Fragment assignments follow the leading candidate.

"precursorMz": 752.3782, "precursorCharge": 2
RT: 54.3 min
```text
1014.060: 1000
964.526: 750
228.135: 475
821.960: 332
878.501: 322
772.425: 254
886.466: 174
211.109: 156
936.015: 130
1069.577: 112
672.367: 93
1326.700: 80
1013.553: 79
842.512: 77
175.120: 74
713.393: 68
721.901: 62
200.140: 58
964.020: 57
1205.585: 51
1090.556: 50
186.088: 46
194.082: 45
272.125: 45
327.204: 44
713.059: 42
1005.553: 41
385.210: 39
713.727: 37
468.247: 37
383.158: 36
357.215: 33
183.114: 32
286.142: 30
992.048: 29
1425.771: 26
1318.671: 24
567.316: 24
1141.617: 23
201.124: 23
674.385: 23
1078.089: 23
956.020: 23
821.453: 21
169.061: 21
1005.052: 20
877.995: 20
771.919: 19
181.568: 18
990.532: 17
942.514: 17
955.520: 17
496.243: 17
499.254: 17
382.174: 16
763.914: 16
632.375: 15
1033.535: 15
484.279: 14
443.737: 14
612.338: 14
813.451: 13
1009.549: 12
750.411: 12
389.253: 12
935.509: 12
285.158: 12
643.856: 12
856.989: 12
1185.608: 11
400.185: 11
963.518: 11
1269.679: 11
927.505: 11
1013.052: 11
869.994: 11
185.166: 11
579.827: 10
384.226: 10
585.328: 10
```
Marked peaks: y1 at 175.120; y3 at 389.253; y5 at 674.385; y7 at 886.466; y7++ at 443.737; y8 at 1033.535; y9 at 1090.556; y10 at 1205.585; y11 at 1318.671; b2 at 186.088; b2-NH3 at 169.061
Sequence: GQLDGFPDK[Acetyl]DTLR, 0.90
Modifications: acetylation on K9; Molecular formula: C65H102N18O23; Monoisotopic mass: 1502.7365 Da; Error: +3.5 ppm; Share of listed intensity explained: 9%; Bonds covered: 8 of 12; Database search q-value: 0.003; Species: Saccharomyces cerevisiae; Residues whose order the peaks leave open: G1-Q2, P7-D8, K9-D10, T11-L12

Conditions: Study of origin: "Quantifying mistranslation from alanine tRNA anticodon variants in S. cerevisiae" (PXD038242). Source organism: Saccharomyces cerevisiae. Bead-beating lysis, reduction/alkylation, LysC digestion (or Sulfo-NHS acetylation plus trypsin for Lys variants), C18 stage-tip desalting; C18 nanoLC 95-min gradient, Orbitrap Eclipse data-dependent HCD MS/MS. Recorded for this sample: material: cells; medium: medium lacking leucine and uracil. Digestion of the proteins employed trypsin. Mass spectrometer Orbitrap Eclipse, fragmentation HCD.